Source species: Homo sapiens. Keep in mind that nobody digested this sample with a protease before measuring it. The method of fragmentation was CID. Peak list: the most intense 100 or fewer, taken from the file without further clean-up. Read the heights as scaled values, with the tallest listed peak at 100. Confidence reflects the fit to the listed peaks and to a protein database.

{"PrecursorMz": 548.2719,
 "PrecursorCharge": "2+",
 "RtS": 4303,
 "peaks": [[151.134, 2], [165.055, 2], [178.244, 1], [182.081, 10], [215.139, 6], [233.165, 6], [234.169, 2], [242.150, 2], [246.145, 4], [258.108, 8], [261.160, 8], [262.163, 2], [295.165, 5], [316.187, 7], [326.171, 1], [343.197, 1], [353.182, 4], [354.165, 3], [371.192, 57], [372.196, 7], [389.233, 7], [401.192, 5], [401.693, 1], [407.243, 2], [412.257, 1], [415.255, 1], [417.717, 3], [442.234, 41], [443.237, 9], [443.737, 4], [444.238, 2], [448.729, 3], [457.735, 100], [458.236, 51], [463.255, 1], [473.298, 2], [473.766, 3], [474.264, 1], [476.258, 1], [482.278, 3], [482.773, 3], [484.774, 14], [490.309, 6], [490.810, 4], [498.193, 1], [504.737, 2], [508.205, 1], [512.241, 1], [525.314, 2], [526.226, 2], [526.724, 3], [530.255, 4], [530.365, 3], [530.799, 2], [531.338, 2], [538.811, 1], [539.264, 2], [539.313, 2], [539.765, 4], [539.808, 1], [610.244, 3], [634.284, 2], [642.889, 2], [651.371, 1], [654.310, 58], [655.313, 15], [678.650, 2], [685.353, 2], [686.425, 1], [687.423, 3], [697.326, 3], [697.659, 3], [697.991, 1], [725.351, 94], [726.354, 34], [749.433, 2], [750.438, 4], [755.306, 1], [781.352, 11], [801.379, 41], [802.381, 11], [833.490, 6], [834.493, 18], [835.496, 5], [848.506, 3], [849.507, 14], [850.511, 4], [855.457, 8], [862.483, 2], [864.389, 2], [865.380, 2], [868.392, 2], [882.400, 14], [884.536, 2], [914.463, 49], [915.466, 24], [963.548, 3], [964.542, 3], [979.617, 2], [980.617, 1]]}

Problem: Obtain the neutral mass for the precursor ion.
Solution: 1094.529 Da [(m/z − 1.00728) × 2].

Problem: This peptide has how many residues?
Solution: The peptide is 9 residues long.

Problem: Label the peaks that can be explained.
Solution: 182.081 y1 +Y, 295.165 y2 +I, 442.234 y3 +F, 725.351 y6 +PGE, 258.108 b2 +QE, 371.192 b3 +I, 654.310 b6 +PGE, 801.379 b7 +F, 914.463 b8 +I, 353.182 b3-H2O, 354.165 b3-NH3, 343.197 a3, 539.264 p-H2O++, 372.196 b3 isotope, 443.237 y3 isotope, 444.238 y3 2nd isotope, 655.313 b6 isotope, 726.354 y6 isotope, 802.381 b7 isotope, 915.466 b8 isotope

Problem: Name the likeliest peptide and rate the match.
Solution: QEIPGEFIY
Assignment confidence: firm, 99%
Likely interfering peptide: FLFNKVVNL (2+, m/z 547.32): 246.145 y2, 261.160 b2, 686.425 y6, 749.433 b6, 833.490 y7, 848.506 b7